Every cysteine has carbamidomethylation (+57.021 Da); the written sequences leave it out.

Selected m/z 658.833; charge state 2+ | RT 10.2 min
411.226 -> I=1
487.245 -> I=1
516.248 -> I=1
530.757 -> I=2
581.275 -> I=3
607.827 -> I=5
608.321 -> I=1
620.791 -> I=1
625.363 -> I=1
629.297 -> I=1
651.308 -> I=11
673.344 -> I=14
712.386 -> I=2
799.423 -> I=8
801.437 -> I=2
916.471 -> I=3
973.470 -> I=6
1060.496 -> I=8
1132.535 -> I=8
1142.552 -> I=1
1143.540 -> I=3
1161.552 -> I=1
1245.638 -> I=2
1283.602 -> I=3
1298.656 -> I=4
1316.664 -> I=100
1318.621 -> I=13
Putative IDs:
- ALSEDKPQSWR (confidence 90%)
Formula: C57H89N17O19 | Bonds covered: 6 of 10 | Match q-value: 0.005 | Residues whose order the peaks leave open: S3-E4, P7-W10
Peak assignments: y5 at 673.344, y6 at 801.437, y7 at 916.471, y9 at 1132.535, b10 at 1142.552, y10 at 1245.638, parent at 1316.664

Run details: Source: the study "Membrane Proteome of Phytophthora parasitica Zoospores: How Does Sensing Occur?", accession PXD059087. Taxonomy: Phytophthora nicotianae. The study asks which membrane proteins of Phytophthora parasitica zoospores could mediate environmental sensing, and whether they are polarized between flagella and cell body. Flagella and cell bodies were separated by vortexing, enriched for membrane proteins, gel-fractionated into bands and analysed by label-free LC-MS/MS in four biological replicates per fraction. Conditions of this sample: material: zoospore flagella membrane fraction; time: zoospore stage; medium: V8 liquid medium, then 2% water agar for 7 days, zoospores released in water; extract: membrane-enriched (Mem-PER), SDS-PAGE gel band in-gel tryptic digest. Enzymatic digestion was performed using trypsin. Data acquired on timsTOF Pro.